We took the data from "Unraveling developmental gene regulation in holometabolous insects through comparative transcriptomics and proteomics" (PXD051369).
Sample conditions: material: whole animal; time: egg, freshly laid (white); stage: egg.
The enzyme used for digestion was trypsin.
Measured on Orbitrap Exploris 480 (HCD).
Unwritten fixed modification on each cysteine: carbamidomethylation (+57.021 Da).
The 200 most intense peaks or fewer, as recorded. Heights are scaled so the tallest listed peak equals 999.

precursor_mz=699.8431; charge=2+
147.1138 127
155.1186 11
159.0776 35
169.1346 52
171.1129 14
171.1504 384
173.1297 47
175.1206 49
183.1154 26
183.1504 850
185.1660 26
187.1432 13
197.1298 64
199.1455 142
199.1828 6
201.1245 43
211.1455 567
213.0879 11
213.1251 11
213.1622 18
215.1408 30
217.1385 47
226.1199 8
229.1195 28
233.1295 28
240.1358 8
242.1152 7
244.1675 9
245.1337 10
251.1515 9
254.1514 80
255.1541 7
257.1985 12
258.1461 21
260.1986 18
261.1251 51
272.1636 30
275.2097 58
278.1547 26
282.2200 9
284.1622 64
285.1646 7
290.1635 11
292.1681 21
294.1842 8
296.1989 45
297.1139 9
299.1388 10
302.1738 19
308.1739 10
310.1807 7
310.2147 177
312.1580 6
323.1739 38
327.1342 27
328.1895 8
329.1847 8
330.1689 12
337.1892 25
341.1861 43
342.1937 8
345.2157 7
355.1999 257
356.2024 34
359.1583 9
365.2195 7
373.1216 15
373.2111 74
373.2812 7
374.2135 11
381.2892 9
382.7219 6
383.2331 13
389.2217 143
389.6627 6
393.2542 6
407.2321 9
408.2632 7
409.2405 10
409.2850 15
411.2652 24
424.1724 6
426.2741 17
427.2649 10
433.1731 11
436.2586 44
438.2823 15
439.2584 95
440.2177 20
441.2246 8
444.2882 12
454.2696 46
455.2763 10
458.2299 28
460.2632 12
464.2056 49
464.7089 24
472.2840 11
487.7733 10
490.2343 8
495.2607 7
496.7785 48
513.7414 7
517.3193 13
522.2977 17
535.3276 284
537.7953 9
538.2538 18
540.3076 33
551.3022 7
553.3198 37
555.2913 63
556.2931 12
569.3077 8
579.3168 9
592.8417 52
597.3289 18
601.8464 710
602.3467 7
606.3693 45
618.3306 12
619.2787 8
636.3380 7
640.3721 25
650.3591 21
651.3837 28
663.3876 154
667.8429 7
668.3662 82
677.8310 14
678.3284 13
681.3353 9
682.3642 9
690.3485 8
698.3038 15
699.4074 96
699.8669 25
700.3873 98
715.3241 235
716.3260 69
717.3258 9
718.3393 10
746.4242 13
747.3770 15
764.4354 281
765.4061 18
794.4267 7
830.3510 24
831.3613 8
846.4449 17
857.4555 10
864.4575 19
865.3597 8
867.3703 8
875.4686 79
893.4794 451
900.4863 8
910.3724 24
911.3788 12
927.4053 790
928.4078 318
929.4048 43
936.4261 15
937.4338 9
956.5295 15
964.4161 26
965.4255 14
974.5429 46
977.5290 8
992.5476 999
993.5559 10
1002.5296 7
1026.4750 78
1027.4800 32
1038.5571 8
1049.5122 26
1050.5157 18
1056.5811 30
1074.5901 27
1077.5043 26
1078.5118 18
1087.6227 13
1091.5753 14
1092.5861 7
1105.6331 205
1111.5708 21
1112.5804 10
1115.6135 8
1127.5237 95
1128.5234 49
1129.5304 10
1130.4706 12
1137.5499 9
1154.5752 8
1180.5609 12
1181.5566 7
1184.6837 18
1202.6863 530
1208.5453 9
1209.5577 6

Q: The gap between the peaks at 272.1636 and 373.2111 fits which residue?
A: The gap amounts to 101.0475; the matching residue is threonine (T) at residue mass 101.0477.

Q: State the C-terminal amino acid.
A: Arginine, written R.

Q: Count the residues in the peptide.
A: 13 residues.

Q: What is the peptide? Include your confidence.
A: ASITVPDCPGPER (near certain, 99%)

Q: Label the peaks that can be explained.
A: 175.1206 y1, 555.2913 y5, 715.3241 y6, 830.3510 y7, 927.4053 y8, 464.2056 y8++, 1026.4750 y9, 513.7414 y9++, 1127.5237 y10, 159.0776 b2, 272.1636 b3, 373.2111 b4, 472.2840 b5, 910.3724 y8-NH3, 254.1514 b3-H2O, 355.1999 b4-H2O, 454.2696 b5-H2O, 1077.5043 b11-H2O, 244.1675 a3, 345.2157 a4, 444.2882 a5, 284.1622 internal SIT-H2O, 302.1738 internal SIT, 312.1580 internal VPD, 373.1216 internal PDC, 411.2652 internal ITVP, 255.1541 b3-H2O isotope, 285.1646 internal SIT-H2O isotope, 356.2024 b4-H2O isotope, 374.2135 b4 isotope, 455.2763 b5-H2O isotope, 464.7089 y8++ isotope, 556.2931 y5 isotope, 716.3260 y6 isotope, 717.3258 y6 2nd isotope, 831.3613 y7 isotope, 911.3788 y8-NH3 isotope, 928.4078 y8 isotope, 929.4048 y8 2nd isotope, 1027.4800 y9 isotope, 1078.5118 b11-H2O isotope, 1128.5234 y10 isotope, 1129.5304 y10 2nd isotope